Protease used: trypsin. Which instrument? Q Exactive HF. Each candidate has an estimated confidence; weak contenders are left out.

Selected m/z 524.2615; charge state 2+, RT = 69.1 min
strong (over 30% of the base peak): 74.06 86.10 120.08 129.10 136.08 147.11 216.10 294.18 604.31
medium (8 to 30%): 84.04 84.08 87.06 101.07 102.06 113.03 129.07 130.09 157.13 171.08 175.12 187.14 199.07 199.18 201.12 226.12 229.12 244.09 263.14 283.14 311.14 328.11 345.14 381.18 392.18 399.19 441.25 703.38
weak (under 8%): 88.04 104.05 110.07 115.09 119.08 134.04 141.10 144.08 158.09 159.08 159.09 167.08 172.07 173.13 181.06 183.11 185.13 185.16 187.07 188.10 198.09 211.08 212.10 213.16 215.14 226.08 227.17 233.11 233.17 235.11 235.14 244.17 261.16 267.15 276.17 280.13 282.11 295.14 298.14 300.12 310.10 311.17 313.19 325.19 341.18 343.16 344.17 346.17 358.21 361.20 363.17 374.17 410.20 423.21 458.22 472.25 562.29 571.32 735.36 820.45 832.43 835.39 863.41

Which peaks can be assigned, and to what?
a1: 74.06
imm E-H2O: 84.04
imm K-NH3: 84.08
imm N: 87.06
imm E: 102.06
imm F: 120.08
y1-H2O: 129.10
y1-NH3: 130.09
imm Y: 136.08
y1: 147.11
a2: 188.10
b2-H2O: 198.09
b2-NH3: 199.07
b2: 216.10
y2-H2O: 276.17
y2: 294.18
b3-NH3: 328.11
internal NEV: 343.16
b3: 345.14
internal EVY-H2O: 374.17
internal EVY: 392.18
internal VYF: 410.20
y3: 441.25
y4: 604.31
y5: 703.38
y6: 832.43

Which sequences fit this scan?
TNEVYFFK [99%]